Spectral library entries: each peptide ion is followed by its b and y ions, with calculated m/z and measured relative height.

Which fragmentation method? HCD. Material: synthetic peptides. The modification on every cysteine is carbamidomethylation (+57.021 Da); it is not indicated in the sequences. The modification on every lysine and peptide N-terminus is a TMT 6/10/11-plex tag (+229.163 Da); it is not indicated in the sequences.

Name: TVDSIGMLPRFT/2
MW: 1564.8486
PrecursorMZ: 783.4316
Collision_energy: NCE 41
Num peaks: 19
120.066 10 y1
267.134 40 y2
331.218 340 b1
430.286 120 b2
520.288 250 y4
545.313 689 b3
632.345 480 b4
633.372 110 y5
650.368 90 b10++
745.429 190 b5
764.412 30 y6
802.451 999 b6
821.434 130 y7
933.491 569 b7
1021.550 689 y9
1046.575 170 b8
1136.577 140 y10
1143.628 30 b9
1235.645 120 y11

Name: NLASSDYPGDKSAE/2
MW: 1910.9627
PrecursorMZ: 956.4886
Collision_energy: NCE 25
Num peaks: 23
344.213 180 b1
457.297 260 b2
528.334 300 b3
615.366 150 b4
663.387 719 y4
702.398 70 b5
778.414 20 y5
803.927 190 b11++
817.425 999 b6
835.436 50 y6
847.443 170 b12++
882.962 300 b13++
932.489 480 y7
980.489 360 b7
1077.541 20 b8
1095.552 709 y8
1134.563 10 b9
1210.579 70 y9
1249.590 370 b10
1297.611 80 y10
1384.643 160 y11
1455.680 130 y12
1568.764 60 y13

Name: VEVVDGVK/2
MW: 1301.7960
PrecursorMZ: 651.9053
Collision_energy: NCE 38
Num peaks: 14
329.239 420 b1
376.276 529 y1
458.281 789 b2
475.344 80 y2
532.366 999 y3
557.350 460 b3
647.393 280 y4
656.418 200 b4
746.461 200 y5
771.445 460 b5
828.466 160 b6
845.529 100 y6
927.535 80 b7
974.572 120 y7